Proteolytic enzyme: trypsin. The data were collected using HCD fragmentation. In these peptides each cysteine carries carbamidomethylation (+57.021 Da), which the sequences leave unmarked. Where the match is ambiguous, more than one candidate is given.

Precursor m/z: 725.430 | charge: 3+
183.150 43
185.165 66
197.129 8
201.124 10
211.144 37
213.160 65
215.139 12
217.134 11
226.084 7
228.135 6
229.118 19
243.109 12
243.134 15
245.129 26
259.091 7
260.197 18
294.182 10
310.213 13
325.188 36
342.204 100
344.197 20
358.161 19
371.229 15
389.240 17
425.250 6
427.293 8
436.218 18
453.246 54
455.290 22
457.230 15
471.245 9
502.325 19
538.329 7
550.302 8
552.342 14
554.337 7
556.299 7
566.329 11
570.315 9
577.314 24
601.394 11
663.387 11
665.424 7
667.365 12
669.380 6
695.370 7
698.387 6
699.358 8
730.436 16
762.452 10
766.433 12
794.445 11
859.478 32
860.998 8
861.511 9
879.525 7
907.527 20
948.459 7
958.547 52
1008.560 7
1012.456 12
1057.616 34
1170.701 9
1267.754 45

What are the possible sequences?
{"IVEIPLNQPLVVEEVIELK": "99%"}

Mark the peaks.
260.197 -> y2, 389.240 -> y3, 502.325 -> y4, 601.394 -> y5, 730.436 -> y6, 859.478 -> y7, 958.547 -> y8, 1057.616 -> y9, 1170.701 -> y10, 1267.754 -> y11, 213.160 -> b2, 342.204 -> b3, 455.290 -> b4, 552.342 -> b5, 665.424 -> b6, 907.527 -> b8, 371.229 -> y3-H2O, 185.165 -> a2, 427.293 -> a4, 183.150 -> internal IP-CO, 201.124 -> internal VE-CO, 211.144 -> internal IP, 215.139 -> internal EI-CO, 228.135 -> internal LN, 229.118 -> internal VE, 243.109 -> internal NQ, 243.134 -> internal EI, 259.091 -> internal EE, 310.213 -> internal PLV, 325.188 -> internal PLN, 358.161 -> internal VEE, 453.246 -> internal PLNQ, 457.230 -> internal VVEE, 471.245 -> internal EEVI, 538.329 -> internal PLVVE, 550.302 -> internal PLNQP, 663.387 -> internal PLNQPL, 667.365 -> internal PLVVEE